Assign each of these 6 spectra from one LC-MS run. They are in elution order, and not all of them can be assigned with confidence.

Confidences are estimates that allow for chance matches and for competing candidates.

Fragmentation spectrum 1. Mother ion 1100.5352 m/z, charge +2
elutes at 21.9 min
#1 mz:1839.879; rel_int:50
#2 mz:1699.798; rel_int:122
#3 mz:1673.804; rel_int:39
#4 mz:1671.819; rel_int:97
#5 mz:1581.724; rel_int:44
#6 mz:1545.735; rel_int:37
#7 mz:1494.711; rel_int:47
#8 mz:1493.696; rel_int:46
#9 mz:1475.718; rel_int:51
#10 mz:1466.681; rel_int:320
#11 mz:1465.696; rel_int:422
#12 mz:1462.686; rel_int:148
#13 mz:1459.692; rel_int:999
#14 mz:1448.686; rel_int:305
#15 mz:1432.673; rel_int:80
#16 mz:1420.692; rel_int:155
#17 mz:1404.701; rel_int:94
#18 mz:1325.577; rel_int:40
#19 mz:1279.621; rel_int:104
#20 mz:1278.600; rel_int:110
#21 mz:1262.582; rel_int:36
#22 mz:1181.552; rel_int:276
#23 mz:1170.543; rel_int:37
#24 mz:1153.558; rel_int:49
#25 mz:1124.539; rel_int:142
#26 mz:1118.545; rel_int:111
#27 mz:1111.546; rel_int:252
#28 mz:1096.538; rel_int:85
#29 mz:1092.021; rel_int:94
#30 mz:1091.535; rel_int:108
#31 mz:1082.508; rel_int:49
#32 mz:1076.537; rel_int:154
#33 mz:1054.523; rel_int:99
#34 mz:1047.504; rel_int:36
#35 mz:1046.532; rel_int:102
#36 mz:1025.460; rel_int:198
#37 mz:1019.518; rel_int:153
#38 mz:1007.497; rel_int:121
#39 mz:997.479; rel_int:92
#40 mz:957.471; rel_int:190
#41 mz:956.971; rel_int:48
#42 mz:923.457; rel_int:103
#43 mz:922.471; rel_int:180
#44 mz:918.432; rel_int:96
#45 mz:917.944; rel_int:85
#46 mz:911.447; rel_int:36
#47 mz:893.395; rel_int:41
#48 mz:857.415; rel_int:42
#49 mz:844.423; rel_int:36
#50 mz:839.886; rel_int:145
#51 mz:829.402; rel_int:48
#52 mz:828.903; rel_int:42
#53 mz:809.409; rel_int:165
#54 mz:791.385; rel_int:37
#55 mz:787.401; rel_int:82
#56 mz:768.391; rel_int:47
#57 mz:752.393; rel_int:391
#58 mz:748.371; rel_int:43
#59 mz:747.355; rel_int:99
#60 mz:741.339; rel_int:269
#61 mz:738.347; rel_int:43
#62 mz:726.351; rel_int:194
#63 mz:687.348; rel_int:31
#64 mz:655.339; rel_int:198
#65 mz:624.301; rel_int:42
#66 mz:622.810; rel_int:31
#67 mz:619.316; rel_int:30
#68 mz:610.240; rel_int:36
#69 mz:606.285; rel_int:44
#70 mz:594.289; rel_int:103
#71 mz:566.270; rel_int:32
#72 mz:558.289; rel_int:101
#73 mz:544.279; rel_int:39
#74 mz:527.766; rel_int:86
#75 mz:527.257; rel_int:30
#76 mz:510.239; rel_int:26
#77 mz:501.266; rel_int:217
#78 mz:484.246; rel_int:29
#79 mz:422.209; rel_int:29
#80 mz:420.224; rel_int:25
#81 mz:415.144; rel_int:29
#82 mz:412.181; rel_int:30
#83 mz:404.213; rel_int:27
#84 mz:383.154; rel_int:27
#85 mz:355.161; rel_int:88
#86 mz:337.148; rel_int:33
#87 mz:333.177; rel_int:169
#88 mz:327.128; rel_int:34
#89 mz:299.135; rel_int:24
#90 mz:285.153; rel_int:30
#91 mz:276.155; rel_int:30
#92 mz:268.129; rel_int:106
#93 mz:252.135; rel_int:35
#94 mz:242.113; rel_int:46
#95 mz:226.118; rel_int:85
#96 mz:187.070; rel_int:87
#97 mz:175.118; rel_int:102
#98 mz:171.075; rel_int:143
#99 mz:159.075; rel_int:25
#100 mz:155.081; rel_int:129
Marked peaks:
- 276.155: y2 +EK
- 333.177: y3 +G
- 404.213: y4 +A
- 501.266: y5 +P
- 558.289: y6 +G
- 655.339: y7 +P
- 752.393: y8 +P
- 809.409: y9 +G
- 922.471: y10 +P(+15.99)
- 1019.518: y11 +P
- 1076.537: y12 +G
- 844.423: y18++
- 956.971: y21++ +GPA
- 1007.497: y22++ +T
- 187.070: b2 +GE
- 726.351: b8
- 1025.460: b11 +P(+15.99)GE
- 1124.539: b12 +V
- 1181.552: b13 +G
- 1278.600: b14 +P
- 1448.686: b16 +P(+15.99)G
- 1545.735: b17 +P
- 1699.798: b19 +PG
- 484.246: y5-NH3
- 327.128: b4-H2O
- 159.075: a2
- 1096.538: a12
- 1153.558: a13
- 1091.535: parent-H2O++
- 1092.021: parent-NH3++
- 226.118: internal GPA
- 252.135: internal GPP
- 268.129: internal GPP(+15.99)
- 355.161: internal PAGE
- 420.224: internal PPGPA
Hits:
- GETGPAGRP(+15.99)GEVGPP(+15.99)GPPGPAGEK: likely, 75%

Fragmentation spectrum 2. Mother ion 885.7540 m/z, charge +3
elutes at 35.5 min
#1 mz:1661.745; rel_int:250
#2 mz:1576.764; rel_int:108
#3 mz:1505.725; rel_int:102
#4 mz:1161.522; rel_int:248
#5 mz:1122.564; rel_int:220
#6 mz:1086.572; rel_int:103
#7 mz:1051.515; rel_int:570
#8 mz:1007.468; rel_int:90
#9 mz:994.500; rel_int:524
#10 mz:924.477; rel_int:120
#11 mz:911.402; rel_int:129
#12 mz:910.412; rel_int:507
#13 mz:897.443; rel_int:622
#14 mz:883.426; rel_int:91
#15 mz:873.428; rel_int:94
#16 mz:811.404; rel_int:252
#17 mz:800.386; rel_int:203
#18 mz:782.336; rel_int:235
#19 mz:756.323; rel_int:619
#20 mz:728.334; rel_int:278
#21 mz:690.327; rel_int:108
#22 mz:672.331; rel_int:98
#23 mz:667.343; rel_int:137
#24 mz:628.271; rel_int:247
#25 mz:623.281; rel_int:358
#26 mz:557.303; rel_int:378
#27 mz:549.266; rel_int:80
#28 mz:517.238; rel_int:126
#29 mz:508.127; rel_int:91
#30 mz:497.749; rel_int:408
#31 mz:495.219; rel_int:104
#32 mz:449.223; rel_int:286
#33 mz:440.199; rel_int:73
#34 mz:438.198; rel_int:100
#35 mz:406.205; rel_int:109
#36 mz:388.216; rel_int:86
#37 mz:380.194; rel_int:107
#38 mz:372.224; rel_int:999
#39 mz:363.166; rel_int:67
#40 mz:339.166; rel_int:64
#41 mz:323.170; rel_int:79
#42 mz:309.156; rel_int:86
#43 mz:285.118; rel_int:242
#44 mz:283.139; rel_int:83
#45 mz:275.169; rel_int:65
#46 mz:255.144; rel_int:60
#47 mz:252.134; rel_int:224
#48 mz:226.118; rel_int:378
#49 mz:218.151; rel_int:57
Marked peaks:
- 218.151: y2 +AK
- 275.169: y3 +G
- 372.224: y4 +P
- 557.303: y6 +GQ
- 672.331: y7 +D
- 800.386: y9 +GA
- 897.443: y10 +P
- 449.223: y10++
- 994.500: y11 +P
- 497.749: y11++
- 1051.515: y12 +G
- 1122.564: y13 +A
- 873.428: y20++
- 756.323: b8
- 910.412: b10 +PG
- 1007.468: b11 +P
- 1161.522: b13 +PG
- 1661.745: b19
- 690.327: y16-H2O++
- 495.219: b11-H2O++
- 728.334: a8
- 226.118: internal QP
- 252.134: internal PGP
- 283.139: internal GQP
- 309.156: internal GPPG
- 323.170: internal PGPA
- 380.194: internal PGPAG
- 406.205: internal PGPPG
- 438.198: internal PPGAD
- 628.271: internal P(+15.99)GDRGE
Hits:
- GAP(+15.99)GDRGEPGPPGPAGFAGPPGADGQPGAK: toss-up, 55%

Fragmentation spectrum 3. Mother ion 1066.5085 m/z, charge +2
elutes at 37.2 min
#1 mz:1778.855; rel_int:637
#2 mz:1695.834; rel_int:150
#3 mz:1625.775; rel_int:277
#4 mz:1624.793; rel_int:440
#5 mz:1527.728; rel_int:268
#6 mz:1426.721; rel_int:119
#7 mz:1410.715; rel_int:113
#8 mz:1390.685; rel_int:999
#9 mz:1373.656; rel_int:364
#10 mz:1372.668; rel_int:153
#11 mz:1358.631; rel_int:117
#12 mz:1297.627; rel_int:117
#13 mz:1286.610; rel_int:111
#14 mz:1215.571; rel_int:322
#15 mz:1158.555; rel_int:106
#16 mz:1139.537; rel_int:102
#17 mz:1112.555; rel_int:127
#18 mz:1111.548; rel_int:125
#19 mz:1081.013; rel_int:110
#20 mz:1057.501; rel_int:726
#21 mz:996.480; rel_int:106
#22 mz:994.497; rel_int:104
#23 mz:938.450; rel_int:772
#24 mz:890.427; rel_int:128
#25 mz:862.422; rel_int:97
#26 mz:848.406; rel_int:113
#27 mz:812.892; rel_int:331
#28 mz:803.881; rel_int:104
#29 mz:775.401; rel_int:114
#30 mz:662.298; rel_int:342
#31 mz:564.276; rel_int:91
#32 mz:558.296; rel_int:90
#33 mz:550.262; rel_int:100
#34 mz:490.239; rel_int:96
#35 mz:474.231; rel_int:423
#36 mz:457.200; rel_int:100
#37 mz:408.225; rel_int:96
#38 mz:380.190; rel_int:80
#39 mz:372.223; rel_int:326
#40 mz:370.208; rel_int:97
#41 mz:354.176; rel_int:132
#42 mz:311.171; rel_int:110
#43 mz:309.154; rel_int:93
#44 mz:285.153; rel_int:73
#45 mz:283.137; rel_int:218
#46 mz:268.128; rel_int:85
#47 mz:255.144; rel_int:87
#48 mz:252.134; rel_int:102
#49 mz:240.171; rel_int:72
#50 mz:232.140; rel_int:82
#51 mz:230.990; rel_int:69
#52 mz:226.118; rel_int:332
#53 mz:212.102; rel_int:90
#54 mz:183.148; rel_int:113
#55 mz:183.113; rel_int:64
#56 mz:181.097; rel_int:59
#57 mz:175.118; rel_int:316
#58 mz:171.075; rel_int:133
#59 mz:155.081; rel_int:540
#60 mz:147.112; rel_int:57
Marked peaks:
- 175.118: y1 +R
- 474.231: y4 +P(+15.99)GE
- 662.298: y6 +GM
- 1057.501: y10
- 1158.555: y11 +T
- 1215.571: y12 +G
- 1286.610: y13 +A
- 1624.793: y17
- 812.892: y17++
- 1778.855: y19 +PG
- 938.450: y20++ +P
- 354.176: b5
- 1527.728: b19
- 457.200: y4-NH3
- 803.881: y17-H2O++
- 490.239: b7-H2O
- 155.081: internal GP
- 171.075: internal P(+15.99)G
- 226.118: internal AGP
- 252.134: internal GPP
- 268.128: internal GPP(+15.99)
- 309.154: internal GPPG
Hits:
- GAAGPPGPP(+15.99)GAAGTPGLQGMP(+15.99)GER: long shot, 35%

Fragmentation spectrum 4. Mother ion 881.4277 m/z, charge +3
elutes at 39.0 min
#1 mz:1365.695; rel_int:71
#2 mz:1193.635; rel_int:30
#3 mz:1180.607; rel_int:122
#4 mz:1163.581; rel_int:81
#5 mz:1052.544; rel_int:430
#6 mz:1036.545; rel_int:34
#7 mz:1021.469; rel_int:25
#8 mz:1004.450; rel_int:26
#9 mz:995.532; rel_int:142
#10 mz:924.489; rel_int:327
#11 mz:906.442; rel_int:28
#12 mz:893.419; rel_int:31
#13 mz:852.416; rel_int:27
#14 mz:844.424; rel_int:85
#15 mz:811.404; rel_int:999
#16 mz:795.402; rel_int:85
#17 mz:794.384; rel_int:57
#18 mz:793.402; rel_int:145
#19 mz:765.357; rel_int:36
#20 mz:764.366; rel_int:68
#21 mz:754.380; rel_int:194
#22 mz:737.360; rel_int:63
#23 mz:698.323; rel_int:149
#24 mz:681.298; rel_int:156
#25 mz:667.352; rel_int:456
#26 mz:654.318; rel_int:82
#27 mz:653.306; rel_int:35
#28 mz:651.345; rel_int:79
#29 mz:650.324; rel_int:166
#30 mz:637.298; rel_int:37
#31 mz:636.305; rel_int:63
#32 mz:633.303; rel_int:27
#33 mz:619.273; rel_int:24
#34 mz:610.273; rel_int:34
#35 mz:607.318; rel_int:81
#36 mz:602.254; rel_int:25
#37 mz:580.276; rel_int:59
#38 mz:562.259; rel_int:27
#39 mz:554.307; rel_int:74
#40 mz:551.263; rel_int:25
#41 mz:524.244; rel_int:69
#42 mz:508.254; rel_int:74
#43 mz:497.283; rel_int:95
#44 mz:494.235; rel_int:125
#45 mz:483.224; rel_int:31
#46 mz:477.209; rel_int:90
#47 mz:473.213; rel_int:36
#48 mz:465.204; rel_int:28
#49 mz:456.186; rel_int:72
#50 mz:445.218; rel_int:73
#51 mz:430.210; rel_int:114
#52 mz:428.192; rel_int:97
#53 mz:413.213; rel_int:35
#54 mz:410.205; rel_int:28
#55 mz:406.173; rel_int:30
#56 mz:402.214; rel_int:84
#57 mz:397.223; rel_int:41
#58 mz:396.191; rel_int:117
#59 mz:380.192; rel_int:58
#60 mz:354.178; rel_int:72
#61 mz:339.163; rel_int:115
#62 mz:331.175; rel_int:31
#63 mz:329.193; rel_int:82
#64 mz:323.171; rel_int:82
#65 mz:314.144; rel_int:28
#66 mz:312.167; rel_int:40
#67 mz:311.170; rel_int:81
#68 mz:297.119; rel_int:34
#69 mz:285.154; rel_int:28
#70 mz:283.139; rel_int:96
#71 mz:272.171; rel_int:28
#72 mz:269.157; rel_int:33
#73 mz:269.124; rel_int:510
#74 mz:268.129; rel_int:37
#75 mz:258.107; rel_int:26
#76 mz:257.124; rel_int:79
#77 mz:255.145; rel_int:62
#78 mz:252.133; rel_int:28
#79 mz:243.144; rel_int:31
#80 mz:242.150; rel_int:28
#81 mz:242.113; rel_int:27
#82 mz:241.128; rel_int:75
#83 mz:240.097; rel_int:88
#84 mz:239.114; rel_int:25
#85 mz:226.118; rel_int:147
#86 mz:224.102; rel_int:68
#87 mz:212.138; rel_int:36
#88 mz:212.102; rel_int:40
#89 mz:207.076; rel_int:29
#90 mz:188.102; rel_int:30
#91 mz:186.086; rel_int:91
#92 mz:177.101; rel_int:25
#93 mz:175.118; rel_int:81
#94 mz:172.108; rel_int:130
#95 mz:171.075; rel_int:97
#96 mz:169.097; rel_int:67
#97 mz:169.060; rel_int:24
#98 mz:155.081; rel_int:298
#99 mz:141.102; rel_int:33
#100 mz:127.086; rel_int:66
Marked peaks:
- 175.118: y1 +R
- 272.171: y2 +P
- 329.193: y3 +G
- 497.283: y5 +PA
- 554.307: y6 +G
- 667.352: y7 +P(+15.99)
- 754.380: y8 +S
- 811.404: y9 +G
- 924.489: y10 +I
- 995.532: y11 +A
- 1052.544: y12 +G
- 1180.607: y13 +Q
- 1365.695: y15 +GQ
- 844.424: y19++
- 473.213: b5
- 698.323: b8 +PGA
- 255.145: y2-NH3
- 312.167: y3-NH3
- 650.324: y7-NH3
- 737.360: y8-NH3
- 793.402: y9-H2O
- 794.384: y9-NH3
- 1163.581: y13-NH3
- 456.186: b5-NH3
- 681.298: b8-NH3
- 177.101: a2
- 445.218: a5
- 127.086: internal PG-CO
- 141.102: internal PA-CO
- 155.081: internal PG
- 169.097: internal PA
- 171.075: internal P(+15.99)G
- 186.086: internal GQ
- 212.102: internal NP
- 226.118: internal PGA
- 240.097: internal P(+15.99)GS-H2O
- 242.113: internal GAP(+15.99)
- 242.150: internal GAI
- 252.133: internal PGP
- 257.124: internal QQ
- 258.107: internal P(+15.99)GS
- 268.129: internal P(+15.99)GP
- 269.124: internal PGN
- 283.139: internal GPAG
- 314.144: internal GQQ
- 323.171: internal PGPA
- 354.178: internal PAGQ
- 380.192: internal PGPAG
- 494.235: internal PGNPGA
- 508.254: internal PGPAGQ
Hits:
- GFPGNPGAP(+15.99)GSPGPAGQQGAIGSP(+15.99)GPAGPR: toss-up, 55%
- GFPGNPGAPGSP(+15.99)GPAGQQGAIGSP(+15.99)GPAGPR: long shot, 15%

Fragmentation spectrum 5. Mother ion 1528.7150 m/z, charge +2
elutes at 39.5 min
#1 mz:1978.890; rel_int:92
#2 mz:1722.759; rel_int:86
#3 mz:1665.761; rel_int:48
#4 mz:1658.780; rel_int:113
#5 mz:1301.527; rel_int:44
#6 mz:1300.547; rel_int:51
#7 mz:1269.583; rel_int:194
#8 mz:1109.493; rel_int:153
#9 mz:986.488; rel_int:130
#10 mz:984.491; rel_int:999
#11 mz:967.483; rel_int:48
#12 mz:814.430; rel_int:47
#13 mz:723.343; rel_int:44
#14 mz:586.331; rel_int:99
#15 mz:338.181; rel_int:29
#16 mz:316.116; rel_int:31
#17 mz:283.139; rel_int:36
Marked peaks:
- 586.331: y6
- 814.430: y8 +PM
- 984.491: y10 +P(+15.99)G
- 1269.583: y13 +P(+15.99)GD
- 1665.761: y17
- 1722.759: y18 +G
- 283.139: b3 +GPQ
- 1658.780: b19
Hits:
- GPQGLQGQQGGAGPTGPP(+15.99)GEP(+15.99)GDP(+15.99)GPMGPIGSR: long shot, 35%

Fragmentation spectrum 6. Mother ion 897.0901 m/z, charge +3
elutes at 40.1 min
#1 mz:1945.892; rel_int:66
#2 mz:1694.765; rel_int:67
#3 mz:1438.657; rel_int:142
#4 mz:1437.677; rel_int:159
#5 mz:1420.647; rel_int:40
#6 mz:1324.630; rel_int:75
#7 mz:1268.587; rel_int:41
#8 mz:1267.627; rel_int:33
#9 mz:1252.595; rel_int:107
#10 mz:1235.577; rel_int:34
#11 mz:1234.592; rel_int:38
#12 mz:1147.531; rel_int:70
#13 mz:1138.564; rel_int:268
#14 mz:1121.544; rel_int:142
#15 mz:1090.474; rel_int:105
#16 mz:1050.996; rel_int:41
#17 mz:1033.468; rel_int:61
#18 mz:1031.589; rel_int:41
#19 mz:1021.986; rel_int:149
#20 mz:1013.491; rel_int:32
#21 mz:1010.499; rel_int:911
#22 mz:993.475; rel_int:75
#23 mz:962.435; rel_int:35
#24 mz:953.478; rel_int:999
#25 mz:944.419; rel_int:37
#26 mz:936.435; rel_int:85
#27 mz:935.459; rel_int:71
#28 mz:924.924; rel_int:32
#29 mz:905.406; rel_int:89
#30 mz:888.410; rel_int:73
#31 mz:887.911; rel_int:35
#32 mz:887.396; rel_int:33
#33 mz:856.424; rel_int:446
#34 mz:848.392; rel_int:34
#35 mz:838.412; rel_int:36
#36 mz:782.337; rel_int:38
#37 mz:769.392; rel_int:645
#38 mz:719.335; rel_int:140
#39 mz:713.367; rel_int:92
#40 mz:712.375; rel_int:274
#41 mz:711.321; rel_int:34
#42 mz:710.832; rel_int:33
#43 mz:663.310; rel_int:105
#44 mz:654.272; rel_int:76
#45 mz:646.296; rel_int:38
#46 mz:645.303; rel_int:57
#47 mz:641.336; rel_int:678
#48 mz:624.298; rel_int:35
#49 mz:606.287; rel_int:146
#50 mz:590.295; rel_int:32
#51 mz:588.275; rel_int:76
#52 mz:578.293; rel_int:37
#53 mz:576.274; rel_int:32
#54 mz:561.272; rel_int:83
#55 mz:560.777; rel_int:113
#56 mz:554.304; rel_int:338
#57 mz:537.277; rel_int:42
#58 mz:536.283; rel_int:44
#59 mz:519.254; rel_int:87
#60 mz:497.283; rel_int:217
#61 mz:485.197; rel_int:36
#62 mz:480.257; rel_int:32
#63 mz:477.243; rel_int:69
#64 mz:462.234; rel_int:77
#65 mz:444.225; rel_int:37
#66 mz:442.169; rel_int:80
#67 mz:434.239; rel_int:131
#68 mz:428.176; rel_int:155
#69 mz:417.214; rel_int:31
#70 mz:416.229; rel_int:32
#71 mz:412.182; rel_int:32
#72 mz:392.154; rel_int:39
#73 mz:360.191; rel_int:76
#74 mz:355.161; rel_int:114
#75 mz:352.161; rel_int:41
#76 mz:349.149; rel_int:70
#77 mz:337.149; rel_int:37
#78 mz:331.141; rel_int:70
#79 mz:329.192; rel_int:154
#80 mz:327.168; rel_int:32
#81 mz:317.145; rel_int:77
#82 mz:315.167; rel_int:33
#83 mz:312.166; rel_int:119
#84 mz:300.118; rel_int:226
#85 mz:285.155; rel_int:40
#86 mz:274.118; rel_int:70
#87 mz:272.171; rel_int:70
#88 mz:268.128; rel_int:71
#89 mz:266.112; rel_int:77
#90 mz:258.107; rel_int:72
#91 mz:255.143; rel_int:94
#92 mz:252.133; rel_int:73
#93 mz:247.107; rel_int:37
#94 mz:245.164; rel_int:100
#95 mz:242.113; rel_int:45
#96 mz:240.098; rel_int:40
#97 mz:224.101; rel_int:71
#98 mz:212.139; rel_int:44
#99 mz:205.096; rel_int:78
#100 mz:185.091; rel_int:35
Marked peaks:
- 272.171: y2 +PR
- 329.192: y3 +G
- 497.283: y5 +PA
- 554.304: y6 +G
- 641.336: y7 +S
- 712.375: y8 +A
- 769.392: y9 +G
- 856.424: y10 +S
- 953.478: y11 +P
- 477.243: y11++
- 1010.499: y12 +G
- 1138.564: y13 +Q
- 1324.630: y15 +GE
- 1437.677: y16 +P(+15.99)
- 719.335: y16++
- 1694.765: y19 +P(+15.99)GS
- 924.924: y21++ +GP
- 1945.892: y22 +P
- 1021.986: y23++ +P
- 205.096: b2 +GF
- 349.149: b4 +SG
- 462.234: b5 +L
- 590.295: b6 +Q
- 1252.595: b14
- 255.143: y2-NH3
- 312.166: y3-NH3
- 480.257: y5-NH3
- 537.277: y6-NH3
- 838.412: y10-H2O
- 935.459: y11-H2O
- 993.475: y12-NH3
- 1121.544: y13-NH3
- 560.777: y13-H2O++
- 561.272: y13-NH3++
- 1420.647: y16-NH3
- 710.832: y16-NH3++
- 887.396: y20-H2O++
- 887.911: y20-NH3++
- 274.118: b3-H2O
- 331.141: b4-H2O
- 444.225: b5-H2O
- 1234.592: b14-H2O
- 1235.577: b14-NH3
- 434.239: a5
- 185.091: internal PS
- 224.101: internal GPS-H2O
- 240.098: internal EQ-H2O
- 242.113: internal GPS
- 252.133: internal GPP
- 258.107: internal EQ
- 268.128: internal GPP(+15.99)
- 300.118: internal P(+15.99)GE
- 355.161: internal PP(+15.99)GS
- 412.182: internal EQGP
- 428.176: internal P(+15.99)GEQ
- 485.197: internal P(+15.99)GEQG
- 519.254: internal PPGPP(+15.99)G
- 888.410: y20-NH3++ M+1
Hits:
- GFSGLQGPPGPP(+15.99)GSP(+15.99)GEQGPSGASGPAGPR: long shot, 30%

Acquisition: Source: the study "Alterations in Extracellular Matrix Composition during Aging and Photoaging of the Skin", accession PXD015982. The sample was obtained from Homo sapiens. The study examines how intrinsic aging and photoaging change the proteomic composition of the human dermal extracellular matrix. Skin from six donors in two groups (likely young and aged) was sampled at the hip, the inner arm (sun-protected) and the forearm (sun-exposed). Each sample was split into sequential cellular, soluble ECM and insoluble ECM fractions, which were analysed separately. Sample details: material: skin, hip. Protein cleavage by trypsin. Mass spectrometer used: LTQ Orbitrap Velos.